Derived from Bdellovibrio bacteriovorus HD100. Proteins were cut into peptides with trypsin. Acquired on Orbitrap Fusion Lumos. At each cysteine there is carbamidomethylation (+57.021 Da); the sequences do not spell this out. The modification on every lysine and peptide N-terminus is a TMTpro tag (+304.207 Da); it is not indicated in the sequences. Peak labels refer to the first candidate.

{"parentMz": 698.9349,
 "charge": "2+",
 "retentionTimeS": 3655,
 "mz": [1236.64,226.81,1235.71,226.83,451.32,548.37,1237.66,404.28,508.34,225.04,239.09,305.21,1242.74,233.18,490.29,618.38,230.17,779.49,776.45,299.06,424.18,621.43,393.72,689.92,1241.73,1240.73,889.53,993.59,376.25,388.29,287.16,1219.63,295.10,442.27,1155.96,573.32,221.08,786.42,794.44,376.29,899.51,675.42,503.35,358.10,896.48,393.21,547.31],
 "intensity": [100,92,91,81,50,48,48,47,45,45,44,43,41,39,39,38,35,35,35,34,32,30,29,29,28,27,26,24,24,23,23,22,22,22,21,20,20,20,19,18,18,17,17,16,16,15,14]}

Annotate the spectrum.
| m/z | ion |
|---|---|
| 451.32 | y1 +K |
| 508.34 | y2 +G |
| 621.43 | y3 +L |
| 779.49 | y5 +SA |
| 993.59 | y7 +VD |
| 404.28 | b1 +V |
| 503.35 | b2 +V |
| 618.38 | b3 +D |
| 776.45 | b5 +SA |
| 889.53 | b6 +L |
| 376.29 | a1 |
| 689.92 | precursor-H2O 2+ |
| 305.21 | intact tag |

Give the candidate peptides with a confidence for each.
VVDSALGK
Probability correct: 99%